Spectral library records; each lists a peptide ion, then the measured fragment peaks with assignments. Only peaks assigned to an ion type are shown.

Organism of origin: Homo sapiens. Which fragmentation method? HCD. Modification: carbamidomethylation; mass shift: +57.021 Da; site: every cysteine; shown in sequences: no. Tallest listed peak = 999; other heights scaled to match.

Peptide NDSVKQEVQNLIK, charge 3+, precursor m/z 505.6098
	mz 129.102 | ab 999 | ann y1-H2O
	mz 130.086 | ab 219 | ann y1-NH3
	mz 147.113 | ab 384 | ann y1
	mz 202.082 | ab 176 | ann a2
	mz 230.077 | ab 195 | ann b2
	mz 260.196 | ab 179 | ann y2
	mz 442.208 | ab 207 | ann b8-NH3 2+
	mz 487.326 | ab 165 | ann y4
	mz 550.328 | ab 207 | ann y9 2+
	mz 598.355 | ab 227 | ann y5-NH3
	mz 615.381 | ab 425 | ann y5
	mz 643.376 | ab 140 | ann y11 2+
	mz 714.451 | ab 185 | ann y6
	mz 843.493 | ab 239 | ann y7
	mz 954.530 | ab 120 | ann y8-NH3
	mz 971.549 | ab 263 | ann y8
ID confidence: 99%

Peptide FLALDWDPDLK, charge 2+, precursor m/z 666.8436
	mz 120.081 | ab 999 | ann imm F
	mz 129.102 | ab 132 | ann y1-H2O
	mz 147.113 | ab 90 | ann y1
	mz 157.133 | ab 111 | ann internal LA-CO
	mz 159.092 | ab 97 | ann imm W
	mz 185.129 | ab 46 | ann internal LA
	mz 233.165 | ab 599 | ann a2
	mz 260.198 | ab 156 | ann y2
	mz 261.160 | ab 441 | ann b2
	mz 332.198 | ab 186 | ann b3
	mz 472.277 | ab 520 | ann y4
	mz 587.306 | ab 83 | ann y5
	mz 773.381 | ab 103 | ann y6
	mz 888.409 | ab 182 | ann y7
	mz 1001.494 | ab 119 | ann y8
	mz 1072.530 | ab 242 | ann y9
ID confidence: 99%

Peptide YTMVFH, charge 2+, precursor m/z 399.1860
	mz 110.071 | ab 270 | ann imm H
	mz 120.081 | ab 145 | ann imm F
	mz 136.076 | ab 999 | ann imm Y
	mz 156.077 | ab 824 | ann y1
	mz 203.121 | ab 56 | ann internal MV-CO
	mz 205.100 | ab 30 | ann internal TM-CO
	mz 215.083 | ab 17 | ann internal TM-H2O
	mz 231.115 | ab 66 | ann internal MV
	mz 233.095 | ab 85 | ann internal TM
	mz 237.123 | ab 261 | ann a2
	mz 247.107 | ab 21 | ann b2-H2O
	mz 265.119 | ab 49 | ann b2
	mz 285.134 | ab 155 | ann y2-H2O
	mz 303.145 | ab 492 | ann y2
	mz 332.163 | ab 80 | ann internal TMV
	mz 402.213 | ab 107 | ann y3
	mz 533.254 | ab 150 | ann y4
	mz 616.286 | ab 16 | ann y5-H2O
	mz 634.298 | ab 140 | ann y5
ID confidence: 99%